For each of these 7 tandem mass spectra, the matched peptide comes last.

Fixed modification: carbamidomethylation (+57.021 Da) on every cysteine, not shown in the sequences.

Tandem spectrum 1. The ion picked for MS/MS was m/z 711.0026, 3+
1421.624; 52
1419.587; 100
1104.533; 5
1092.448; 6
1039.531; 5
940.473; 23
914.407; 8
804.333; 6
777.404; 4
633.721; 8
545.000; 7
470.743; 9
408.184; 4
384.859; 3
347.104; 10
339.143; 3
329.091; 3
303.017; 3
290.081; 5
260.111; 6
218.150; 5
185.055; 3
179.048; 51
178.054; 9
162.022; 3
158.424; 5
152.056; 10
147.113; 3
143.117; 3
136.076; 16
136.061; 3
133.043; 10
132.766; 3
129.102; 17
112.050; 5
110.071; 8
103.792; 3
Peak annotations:
y1 +C	179.048
y8	804.333
y10 +CK	1092.448
b7	777.404
b8 +Y	940.473
b8^2	470.743
b9 +V	1039.531
y2-17	290.081
y3-17	347.104
y9-18	914.407
immonium C(cam)	133.043
immonium Y	136.076
What it could be: {"TGIKETFYVCKPSQGAGQC": 0.90}
Chemical formula: C91H143N25O30S2 | Calculated monoisotopic mass: 2129.9874 Da | Mass error: -0.7 ppm | Matched intensity: 36%

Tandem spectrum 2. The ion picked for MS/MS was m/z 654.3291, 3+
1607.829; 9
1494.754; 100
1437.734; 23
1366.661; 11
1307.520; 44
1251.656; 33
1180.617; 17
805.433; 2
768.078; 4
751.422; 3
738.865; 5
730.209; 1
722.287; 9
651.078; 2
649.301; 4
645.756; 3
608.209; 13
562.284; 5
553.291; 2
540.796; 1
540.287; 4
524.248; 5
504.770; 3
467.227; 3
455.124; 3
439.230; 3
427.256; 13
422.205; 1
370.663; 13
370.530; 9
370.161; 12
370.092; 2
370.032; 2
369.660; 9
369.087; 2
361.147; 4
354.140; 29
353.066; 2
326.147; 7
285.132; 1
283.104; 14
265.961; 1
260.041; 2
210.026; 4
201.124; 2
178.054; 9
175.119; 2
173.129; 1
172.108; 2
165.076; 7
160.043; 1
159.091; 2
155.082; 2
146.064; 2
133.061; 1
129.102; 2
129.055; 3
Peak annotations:
y10^2	504.770
y11^2 +A	540.287
y12 +T	1180.617
y13 +A	1251.656
y14 +W	1437.734
y15 +G	1494.754
y16 +L	1607.829
b3 +[-17.0265]-QGN	283.104
b4 +A	354.140
b5 +L	467.227
b6 +G	524.248
y1-18	129.102
y8-17^2	439.230
a4	326.147
immonium W	159.091
What it could be: {"[-17.0265]-QGNALGWATAGGSGFRGSRK": 0.90}
Chemical formula: C84H129N29O26 | Calculated monoisotopic mass: 1959.9664 Da | Mass error: -0.5 ppm | Matched intensity: 54%

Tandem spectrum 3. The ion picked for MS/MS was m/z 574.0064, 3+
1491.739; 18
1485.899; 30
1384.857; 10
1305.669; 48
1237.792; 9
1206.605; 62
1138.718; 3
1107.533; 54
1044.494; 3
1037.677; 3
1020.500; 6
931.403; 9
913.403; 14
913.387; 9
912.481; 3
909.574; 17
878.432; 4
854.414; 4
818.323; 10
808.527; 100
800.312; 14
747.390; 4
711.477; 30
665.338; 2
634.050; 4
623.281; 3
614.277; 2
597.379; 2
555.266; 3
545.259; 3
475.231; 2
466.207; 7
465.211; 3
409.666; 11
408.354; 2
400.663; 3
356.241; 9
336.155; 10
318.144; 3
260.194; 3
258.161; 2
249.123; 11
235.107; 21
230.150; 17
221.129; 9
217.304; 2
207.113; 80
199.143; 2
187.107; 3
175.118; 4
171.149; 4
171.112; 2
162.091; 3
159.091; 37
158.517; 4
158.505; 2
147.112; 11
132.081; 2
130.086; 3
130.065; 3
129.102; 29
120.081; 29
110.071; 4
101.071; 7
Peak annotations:
y1 +K	147.112
y2 +L	260.194
y7	711.477
y7^2	356.241
y8 +P	808.527
y9 +T	909.574
y10 +K	1037.677
y11 +T	1138.718
y12 +V	1237.792
y13 +F	1384.857
y14 +T	1485.899
b2 +SF	235.107
b3 +T	336.155
b8	912.481
y1-18	129.102
y1-17	130.086
b3-18	318.144
b4-18	465.211
a2	207.113
internal AV	171.112
internal FT-28	221.129
internal TK	230.150
internal FT	249.123
immonium F	120.081
What it could be: {"SFTFVTKTPPAAVLLK": 0.99}
Chemical formula: C83H134N18O21 | Calculated monoisotopic mass: 1718.9971 Da | Mass error: +0.2 ppm | Matched intensity: 54%

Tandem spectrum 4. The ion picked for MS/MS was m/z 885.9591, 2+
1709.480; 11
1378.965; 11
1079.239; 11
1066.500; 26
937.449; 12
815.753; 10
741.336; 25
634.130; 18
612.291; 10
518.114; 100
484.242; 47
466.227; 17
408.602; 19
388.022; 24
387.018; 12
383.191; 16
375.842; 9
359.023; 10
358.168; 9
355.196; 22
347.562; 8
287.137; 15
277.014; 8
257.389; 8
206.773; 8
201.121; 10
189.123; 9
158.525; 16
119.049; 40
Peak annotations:
y2 +AV	189.123
b4	383.191
b5 +T	484.242
b6 +Q	612.291
b7 +E	741.336
b5-18	466.227
b9-18	937.449
b10-18	1066.500
a4	355.196
internal SGAA	287.137
What it could be: {"[-17.0265]-QASITQELTEIVSGAAAV": 0.90}
Chemical formula: C76H127N19O29 | Calculated monoisotopic mass: 1769.9047 Da | Mass error: -0.6 ppm | Matched intensity: 37%

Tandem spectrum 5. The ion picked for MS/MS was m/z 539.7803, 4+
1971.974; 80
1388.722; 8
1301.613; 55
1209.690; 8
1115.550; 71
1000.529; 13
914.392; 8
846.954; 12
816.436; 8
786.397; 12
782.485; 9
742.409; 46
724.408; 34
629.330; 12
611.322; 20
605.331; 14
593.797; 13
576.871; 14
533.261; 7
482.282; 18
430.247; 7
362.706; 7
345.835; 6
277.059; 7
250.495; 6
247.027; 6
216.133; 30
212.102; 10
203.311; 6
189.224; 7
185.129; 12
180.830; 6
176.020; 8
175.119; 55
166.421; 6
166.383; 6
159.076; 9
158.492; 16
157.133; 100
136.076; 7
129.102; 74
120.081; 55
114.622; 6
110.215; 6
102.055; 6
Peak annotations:
y1 +R	175.119
y4 +HVA	482.282
y5 +E	611.322
y6 +L	724.408
y6^2	362.706
y8 +EF	1000.529
y9 +D	1115.550
y10^2 +A	593.797
y11 +D	1301.613
y17	1971.974
b2 +AI	185.129
b7	742.409
a2	157.133
internal SK	216.133
immonium E	102.055
immonium F	120.081
What it could be: {"AISKINDLDADEFLEHVAR": 0.99}
Chemical formula: C94H150N26O32 | Calculated monoisotopic mass: 2155.0909 Da | Mass error: +0.5 ppm | Matched intensity: 66%

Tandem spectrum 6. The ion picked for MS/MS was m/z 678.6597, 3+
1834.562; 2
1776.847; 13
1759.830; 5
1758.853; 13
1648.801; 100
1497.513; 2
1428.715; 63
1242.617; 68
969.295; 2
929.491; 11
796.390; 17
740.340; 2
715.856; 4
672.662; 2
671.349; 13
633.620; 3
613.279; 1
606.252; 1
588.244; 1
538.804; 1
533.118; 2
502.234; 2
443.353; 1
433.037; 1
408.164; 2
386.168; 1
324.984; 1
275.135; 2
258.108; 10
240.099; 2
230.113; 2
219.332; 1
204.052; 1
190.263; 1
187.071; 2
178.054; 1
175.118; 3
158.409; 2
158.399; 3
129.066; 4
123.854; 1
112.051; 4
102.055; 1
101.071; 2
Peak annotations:
y1 +R	175.118
y8	929.491
y11 +PTD	1242.617
y12^2 +V	671.349
y13 +S	1428.715
y14^2 +Y	796.390
y15 +G	1648.801
y16 +Q	1776.847
b2 +AG	129.066
b3 +E	258.108
b4 +Q	386.168
b6 +GY	606.252
y16-18	1758.853
y16-17	1759.830
b3-18	240.099
b6-18	588.244
a2	101.071
a3	230.113
precursor-18^3	672.662
internal GE	187.071
immonium E	102.055
What it could be: {"AGEQGYSVPTDAINRGNER": 0.99}
Chemical formula: C83H132N28O32 | Calculated monoisotopic mass: 2032.9562 Da | Mass error: +0.5 ppm | Matched intensity: 89%

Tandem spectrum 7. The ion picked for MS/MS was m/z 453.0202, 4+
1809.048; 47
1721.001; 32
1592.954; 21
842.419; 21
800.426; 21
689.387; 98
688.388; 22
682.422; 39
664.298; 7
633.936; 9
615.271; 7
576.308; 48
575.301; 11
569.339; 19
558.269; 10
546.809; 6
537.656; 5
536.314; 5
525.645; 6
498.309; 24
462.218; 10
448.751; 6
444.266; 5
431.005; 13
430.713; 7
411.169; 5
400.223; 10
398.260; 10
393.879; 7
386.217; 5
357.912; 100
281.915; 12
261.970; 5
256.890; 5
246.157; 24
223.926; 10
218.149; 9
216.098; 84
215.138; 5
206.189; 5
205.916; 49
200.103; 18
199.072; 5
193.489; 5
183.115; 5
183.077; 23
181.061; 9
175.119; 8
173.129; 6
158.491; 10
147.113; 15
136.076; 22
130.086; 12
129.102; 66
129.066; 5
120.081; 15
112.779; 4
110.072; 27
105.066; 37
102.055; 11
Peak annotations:
y1 +K	147.113
y4 +HTI	498.309
y5 +A	569.339
y6 +L	682.422
y7^2 +I	398.260
b2 +AQ	200.103
y1-18	129.102
y1-17	130.086
y15-17	1592.954
y16-17	1721.001
b2-17	183.077
precursor	1809.048
immonium E	102.055
immonium H	110.072
What it could be: {"AQETKGKATVILAHTIK": 0.90}
Chemical formula: C80H141N23O24 | Calculated monoisotopic mass: 1808.0520 Da | Mass error: -0.2 ppm | Matched intensity: 32%

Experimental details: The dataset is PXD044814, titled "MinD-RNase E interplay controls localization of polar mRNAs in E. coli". Organism(s): Escherichia coli. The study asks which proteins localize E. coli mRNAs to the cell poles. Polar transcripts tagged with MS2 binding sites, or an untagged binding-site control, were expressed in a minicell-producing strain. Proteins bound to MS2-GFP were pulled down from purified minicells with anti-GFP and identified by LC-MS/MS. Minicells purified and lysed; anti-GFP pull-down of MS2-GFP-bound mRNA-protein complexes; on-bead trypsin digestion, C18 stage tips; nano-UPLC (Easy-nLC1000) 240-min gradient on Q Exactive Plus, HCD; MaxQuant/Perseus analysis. Protein digestion was performed with trypsin. MS instrument: Q Exactive Plus. Processing: isotope clusters collapsed and converted to charge 1; other peaks left as measured.